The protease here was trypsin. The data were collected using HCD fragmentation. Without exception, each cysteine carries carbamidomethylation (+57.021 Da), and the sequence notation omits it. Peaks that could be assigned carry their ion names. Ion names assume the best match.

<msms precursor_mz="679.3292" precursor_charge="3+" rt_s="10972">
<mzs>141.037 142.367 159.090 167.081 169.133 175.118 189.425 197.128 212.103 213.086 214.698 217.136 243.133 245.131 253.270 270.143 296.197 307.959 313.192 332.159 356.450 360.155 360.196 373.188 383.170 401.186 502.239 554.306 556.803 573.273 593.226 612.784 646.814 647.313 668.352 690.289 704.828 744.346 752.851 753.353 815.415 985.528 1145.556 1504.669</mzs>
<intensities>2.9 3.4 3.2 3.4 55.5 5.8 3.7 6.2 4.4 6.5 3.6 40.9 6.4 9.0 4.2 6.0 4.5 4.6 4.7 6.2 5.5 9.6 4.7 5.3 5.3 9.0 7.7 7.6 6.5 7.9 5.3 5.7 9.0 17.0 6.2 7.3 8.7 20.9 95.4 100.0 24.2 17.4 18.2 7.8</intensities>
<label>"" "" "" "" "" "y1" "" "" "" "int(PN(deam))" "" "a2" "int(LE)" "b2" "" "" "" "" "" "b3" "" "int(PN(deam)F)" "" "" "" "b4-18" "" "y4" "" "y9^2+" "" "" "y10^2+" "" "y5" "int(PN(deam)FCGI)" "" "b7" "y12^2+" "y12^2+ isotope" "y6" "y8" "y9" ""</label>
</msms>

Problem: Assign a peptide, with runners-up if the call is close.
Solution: LMSSLPN(deam)FCGIFNHLER - high, 99%

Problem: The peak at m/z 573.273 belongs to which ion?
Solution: The ion at m/z 573.273 is y9^2+, corresponding to the last 9 residues (CGIFNHLER), charge 2+.

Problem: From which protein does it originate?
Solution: KH domain-containing RNA-binding protein QKI (QKI, Q96PU8), residues 27 to 43.

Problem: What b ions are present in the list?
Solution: b2, b3 and b7.